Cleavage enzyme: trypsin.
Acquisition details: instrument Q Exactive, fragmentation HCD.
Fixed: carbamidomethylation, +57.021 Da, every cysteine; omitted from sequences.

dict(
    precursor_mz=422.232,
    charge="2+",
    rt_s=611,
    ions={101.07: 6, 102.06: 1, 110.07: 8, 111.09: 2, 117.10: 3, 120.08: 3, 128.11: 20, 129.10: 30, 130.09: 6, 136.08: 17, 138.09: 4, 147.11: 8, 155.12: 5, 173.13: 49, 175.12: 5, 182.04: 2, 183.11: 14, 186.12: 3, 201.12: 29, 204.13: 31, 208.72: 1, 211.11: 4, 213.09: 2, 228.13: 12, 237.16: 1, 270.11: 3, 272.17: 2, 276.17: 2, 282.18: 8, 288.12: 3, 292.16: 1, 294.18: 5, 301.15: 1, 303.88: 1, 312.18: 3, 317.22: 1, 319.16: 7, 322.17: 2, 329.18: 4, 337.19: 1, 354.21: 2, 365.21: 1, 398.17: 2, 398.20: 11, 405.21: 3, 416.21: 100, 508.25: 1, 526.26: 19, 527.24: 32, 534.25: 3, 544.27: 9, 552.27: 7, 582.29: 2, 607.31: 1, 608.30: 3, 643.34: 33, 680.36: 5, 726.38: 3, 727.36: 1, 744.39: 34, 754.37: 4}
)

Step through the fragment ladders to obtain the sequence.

The precursor appears at m/z 422.232 with charge 2+; its neutral mass is 842.449 Da.

The y-ion series, read from the C-terminus, with a start of 19.018 (water plus a proton):
y1 147.11: +128.09 = K
y2 204.13: +57.02 = G
y3 319.16: +115.03 = a gap consistent with D
y4 416.21: +97.05 = P
y5 544.27: +128.06 = Q
y6 643.34: +99.07 = V
y7 744.39: +101.05 = T
The gap from the last y ion to the whole peptide (MH+) is 99.07, which corresponds to V

Partial sequence: VTVQP[115.03]GK.

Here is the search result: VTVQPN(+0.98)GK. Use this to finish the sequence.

Gap 115.03 -> N(+0.98) (115.027)
Whole peptide: calculated 842.450 Da, measured 842.449.

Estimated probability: 99%
Labelled peaks:
147.11  y1
204.13  y2
319.16  y3
416.21  y4
544.27  y5
643.34  y6
322.17  y6^2
744.39  y7
201.12  b2
129.10  y1-H2O
130.09  y1-NH3
186.12  y2-H2O
301.15  y3-H2O
398.20  y4-H2O
527.24  y5-NH3
726.38  y7-H2O
727.36  y7-NH3
183.11  b2-H2O
282.18  b3-H2O
173.13  a2
213.09  int PN(+0.98)
228.13  int VQ
270.11  int PN(+0.98)G
329.18  int TVQ
398.17  int QPN(+0.98)G
101.07  imm(Q)